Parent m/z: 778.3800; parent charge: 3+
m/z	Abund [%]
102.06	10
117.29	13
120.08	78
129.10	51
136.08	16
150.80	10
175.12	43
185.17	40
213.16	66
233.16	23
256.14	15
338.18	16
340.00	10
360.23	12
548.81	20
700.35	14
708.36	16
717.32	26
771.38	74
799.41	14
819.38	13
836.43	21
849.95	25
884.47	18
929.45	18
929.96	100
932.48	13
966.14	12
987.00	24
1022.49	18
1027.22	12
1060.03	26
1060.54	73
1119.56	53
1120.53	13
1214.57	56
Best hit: [Acetyl]-IREGMAALQSDPWQQELYR
Posterior probability: 65%
Other contenders: none
Observed mass: 2332.118 Da
Interpreted peaks:
136.08,immonium Y
175.12,y1
338.18,y2
700.35,b6
708.36,y5
771.38,b7
836.43,y6
884.47,b8
1022.49,y7
1119.56,y8
1214.57,b11

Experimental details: Sample from Homo sapiens. Digestion enzyme: trypsin. Recorded on Q Exactive HF.